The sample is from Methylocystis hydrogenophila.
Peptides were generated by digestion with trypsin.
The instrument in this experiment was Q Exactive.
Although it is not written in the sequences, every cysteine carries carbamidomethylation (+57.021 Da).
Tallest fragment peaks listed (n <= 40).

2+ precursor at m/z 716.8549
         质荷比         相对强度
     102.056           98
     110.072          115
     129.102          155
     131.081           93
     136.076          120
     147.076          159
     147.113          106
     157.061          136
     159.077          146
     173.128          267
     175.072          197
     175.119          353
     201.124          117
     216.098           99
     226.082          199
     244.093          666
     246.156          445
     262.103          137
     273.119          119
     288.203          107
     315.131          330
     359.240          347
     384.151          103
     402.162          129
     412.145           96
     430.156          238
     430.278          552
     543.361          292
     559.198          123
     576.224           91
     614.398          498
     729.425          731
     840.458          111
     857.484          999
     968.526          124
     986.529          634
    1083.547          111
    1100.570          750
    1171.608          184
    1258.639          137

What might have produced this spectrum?
1. SSSANEQDALALAR (confidence 99%)

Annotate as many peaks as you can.
y(1) 175.119; y(2) 246.156; y(3) 359.240; y(4) 430.278; y(5) 543.361; y(6) 614.398; y(7) 729.425; y(8) 857.484; y(9) 986.529; y(10) 1100.570; y(11) 1171.608; y(12) 1258.639; b(2) 175.072; b(3) 262.103; b(6) 576.224; y(8)-NH3 840.458; y(10)-NH3 1083.547; b(2)-H2O 157.061; b(3)-H2O 244.093; b(4)-H2O 315.131; b(5)-NH3 430.156; b(6)-NH3 559.198; a(2) 147.076; SA-CO internal 131.081; SA internal 159.077; SAN internal 273.119; SANE internal 402.162; immonium E 102.056

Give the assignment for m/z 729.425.
m/z 729.425 is y(7): the last 7 residues (DALALAR), charge 1+.